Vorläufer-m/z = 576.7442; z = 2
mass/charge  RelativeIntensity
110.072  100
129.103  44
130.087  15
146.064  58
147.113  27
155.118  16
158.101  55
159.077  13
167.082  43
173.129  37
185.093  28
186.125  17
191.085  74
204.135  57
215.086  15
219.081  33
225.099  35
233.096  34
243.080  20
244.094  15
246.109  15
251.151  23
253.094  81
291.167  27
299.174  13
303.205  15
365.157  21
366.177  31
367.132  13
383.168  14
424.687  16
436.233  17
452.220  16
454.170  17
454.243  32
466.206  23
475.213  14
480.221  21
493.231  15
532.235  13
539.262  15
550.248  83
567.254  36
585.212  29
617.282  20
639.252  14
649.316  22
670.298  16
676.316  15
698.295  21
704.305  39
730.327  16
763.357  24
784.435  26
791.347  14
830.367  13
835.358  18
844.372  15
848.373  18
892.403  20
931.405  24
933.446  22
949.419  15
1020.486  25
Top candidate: EMENVGSDSGK (0.99)
Modifications: none
Chemical formula: C44H73N13O21S
Calculated mass: 1151.4765 Da
Precursor error: -2.3 ppm
Intensity explained: 25%
Cleavages seen: 8 of 10
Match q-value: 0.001
Observed mass: 1151.474 Da
Fragment ions: 129.10 -> y1-18; 130.09 -> y1-17; 147.11 -> y1; 186.13 -> y2-18; 204.14 -> y2; 233.10 -> a2; 243.08 -> b2-18; 291.17 -> y3; 475.21 -> y5-18; 493.23 -> y5; 532.24 -> y6-18; 550.25 -> y6; 649.32 -> y7; 763.36 -> y8; 892.40 -> y9

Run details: Digestion protease: trypsin. Dissociation method: HCD.